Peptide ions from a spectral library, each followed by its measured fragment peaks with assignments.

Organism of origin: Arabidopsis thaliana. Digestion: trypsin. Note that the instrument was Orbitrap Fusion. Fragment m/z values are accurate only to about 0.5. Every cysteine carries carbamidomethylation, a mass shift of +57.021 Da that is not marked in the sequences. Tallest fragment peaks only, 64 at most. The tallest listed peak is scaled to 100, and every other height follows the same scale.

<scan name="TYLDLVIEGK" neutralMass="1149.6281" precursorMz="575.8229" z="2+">
<peak_mz>129.1 136.0 199.2 201.1 204.0 227.1 229.1 237.1 238.3 251.2 265.2 312.4 315.1 328.2 333.2 342.2 343.2 345.1 358.2 401.3 414.5 432.5 439.5 440.3 441.3 442.3 446.3 447.3 456.4 458.6 490.3 491.1 492.3 498.2 507.4 527.0 532.2 539.9 545.3 546.3 548.4 549.4 558.3 596.7 604.4 605.8 658.5 684.4 690.2 708.1 732.2 734.3 748.4 773.4 774.5 823.4 860.5 886.5 887.5 913.5 938.7 977.6 995.5 1049.7</peak_mz>
<I>14 15 17 8 9 9 12 100 10 9 28 7 16 18 24 19 7 9 7 8 8 7 7 9 21 12 21 8 7 8 8 7 10 8 7 9 7 10 19 7 7 9 12 8 7 13 14 8 9 7 9 9 9 33 8 8 8 51 17 15 7 9 10 7</I>
<ion>"y1-H2O" "imm Y" "" "" "y2" "" "" "a2" "" "" "b2" "" "" "" "y3" "" "" "" "" "" "" "" "" "" "" "" "y4" "y4 iso1" "" "" "" "" "" "" "" "" "" "" "y5" "y5 iso1" "" "" "" "" "" "" "y6" "" "" "" "" "" "" "y7" "y7 iso1" "" "" "y8" "y8 iso1" "" "" "" "" "y9"</ion>
</scan>
Est. probability: 0.99